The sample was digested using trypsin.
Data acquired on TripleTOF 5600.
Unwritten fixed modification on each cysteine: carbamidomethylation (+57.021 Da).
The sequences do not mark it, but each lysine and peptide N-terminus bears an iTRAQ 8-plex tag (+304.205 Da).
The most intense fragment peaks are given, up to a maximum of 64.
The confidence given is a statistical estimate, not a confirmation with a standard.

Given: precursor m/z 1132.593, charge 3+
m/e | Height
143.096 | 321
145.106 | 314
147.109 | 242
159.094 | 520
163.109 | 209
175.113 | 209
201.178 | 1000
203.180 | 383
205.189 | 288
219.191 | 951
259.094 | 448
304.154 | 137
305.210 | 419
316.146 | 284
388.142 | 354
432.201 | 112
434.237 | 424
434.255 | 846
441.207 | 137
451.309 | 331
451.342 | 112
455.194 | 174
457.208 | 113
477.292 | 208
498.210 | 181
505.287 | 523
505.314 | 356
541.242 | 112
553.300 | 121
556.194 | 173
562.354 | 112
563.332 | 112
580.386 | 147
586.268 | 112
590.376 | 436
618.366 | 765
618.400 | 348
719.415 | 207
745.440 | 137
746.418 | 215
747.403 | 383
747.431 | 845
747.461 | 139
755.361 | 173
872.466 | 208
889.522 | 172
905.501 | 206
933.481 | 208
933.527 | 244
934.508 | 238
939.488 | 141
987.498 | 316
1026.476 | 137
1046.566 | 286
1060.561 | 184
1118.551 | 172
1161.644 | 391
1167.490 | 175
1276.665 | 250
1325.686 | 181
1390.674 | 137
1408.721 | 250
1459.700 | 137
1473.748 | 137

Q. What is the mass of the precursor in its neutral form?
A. A neutral mass of 3394.757 Da follows from (m/z − 1.00728) × 3.

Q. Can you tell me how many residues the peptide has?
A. It has 20 residues.

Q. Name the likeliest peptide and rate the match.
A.
1) EALEWLDDNQTVEKEDYEEK: firm, 99%

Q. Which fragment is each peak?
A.
451.309	y1 +K
872.466	y4 +YEE
987.498	y5 +D
939.488	y10^2+
1060.561	y12^2+ +NQ
434.255	b1 +E
505.287	b2 +A
618.366	b3 +L
747.431	b4 +E
933.481	b5 +W
1046.566	b6 +L
1390.674	b9 +DDN
562.354	y2-H2O
563.332	y2-NH3
477.292	a2
590.376	a3
719.415	a4
905.501	a5
159.094	immonium W
305.210	tag ion

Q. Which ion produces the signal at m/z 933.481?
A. The peak at m/z 933.481 belongs to b5, i.e. the first 5 residues (EALEW), charge 1+.

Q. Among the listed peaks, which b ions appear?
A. b1, b2, b3, b4, b5, b6 and b9.

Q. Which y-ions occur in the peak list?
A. y1, y4, y5, y10 and y12.

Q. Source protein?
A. Luminal-binding protein (Ahy_B03g064609, A0A444ZZY1), residues 608 to 627 (shared; other genes: 3).